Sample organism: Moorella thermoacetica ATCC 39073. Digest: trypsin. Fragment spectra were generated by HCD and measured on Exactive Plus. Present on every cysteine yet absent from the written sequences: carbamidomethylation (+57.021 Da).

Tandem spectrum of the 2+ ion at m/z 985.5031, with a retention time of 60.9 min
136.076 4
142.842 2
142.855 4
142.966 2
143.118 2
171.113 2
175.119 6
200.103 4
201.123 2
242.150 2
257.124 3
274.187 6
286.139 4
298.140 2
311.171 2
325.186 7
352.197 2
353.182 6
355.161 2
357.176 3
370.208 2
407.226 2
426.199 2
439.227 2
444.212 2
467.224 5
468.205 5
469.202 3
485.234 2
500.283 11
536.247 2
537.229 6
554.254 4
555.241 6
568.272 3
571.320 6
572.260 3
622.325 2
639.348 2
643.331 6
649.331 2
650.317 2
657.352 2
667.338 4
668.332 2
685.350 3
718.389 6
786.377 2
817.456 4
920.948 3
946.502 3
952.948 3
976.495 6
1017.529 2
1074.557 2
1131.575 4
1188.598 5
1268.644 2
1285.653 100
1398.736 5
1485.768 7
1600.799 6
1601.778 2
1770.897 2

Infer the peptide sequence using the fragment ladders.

In neutral form, the 2+ precursor at m/z 985.5031 has a mass of 1968.992 Da.

Starting from water plus a proton (19.018), the y series reads from the C-terminus:
y1 175.119: +156.101 = R
y2 274.187: +99.068 = V
y4 500.283: +226.096 = a gap that may be E + P (this step gives no order)
y5 571.320: +71.037 = A
y6 718.389: +147.069 = F
y7 817.456: +99.067 = V
y8 946.502: +129.046 = E
y9 1017.529: +71.027 = A
y10 1074.557: +57.028 = G
y11 1131.575: +57.018 = G
y12 1188.598: +57.023 = G
y13 1285.653: +97.055 = P
y14 1398.736: +113.083 = L/I
y15 1485.768: +87.032 = S
y16 1600.799: +115.031 = D
y18 1770.897: +170.098 = a gap that may be A + V, or G + L/I (this step gives no order)
From the last y ion up to MH+: 199.10 = a gap that may be A + Q (this step gives no order)

The b series goes from the N-terminus, and its starting value is a proton (1.007):
b2 200.103: +199.096 = a gap that may be A + Q (this step gives no order)
b3 257.124: +57.021 = G
b4 370.208: +113.084 = L/I
b5 485.234: +115.026 = D
b7 685.350: +200.116 = a gap that may be L/I + S, or T + V (this step gives no order)

Result: (199.096 Da)GLDSLPGGGAEVFA(226.096 Da)VR, incomplete where a mass is shown. L = Leu or Ile.

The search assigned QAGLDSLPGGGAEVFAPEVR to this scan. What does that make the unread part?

QA accounts for the 199.096 gap (calc. 199.096).
PE accounts for the 226.096 gap (calc. 226.095).
Its calculated mass is 1968.991 Da, and the precursor gives 1968.992.

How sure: 99%
Fragment matches:
internal GL-CO 143.12
internal GL 171.11
y1 175.12
b2 200.10
internal SL 201.12
internal AGL 242.15
b3 257.12
y2 274.19
internal GLD 286.14
internal APE 298.14
internal LPGG 325.19
b4-H2O 352.20
b4-NH3 353.18
internal AGLD 357.18
b4 370.21
b5-H2O 467.22
b5-NH3 468.21
internal PGGGAE 469.20
b5 485.23
y4 500.28
b6-H2O 554.25
b6-NH3 555.24
y5 571.32
y13++ 643.33
a7 657.35
b7-H2O 667.34
b7 685.35
y6 718.39
y7 817.46
y8 946.50
parent-H2O++ 976.50
y9 1017.53
y10 1074.56
y11 1131.58
y12 1188.60
y13 1285.65
y14 1398.74
y15 1485.77
y16 1600.80
y18 1770.90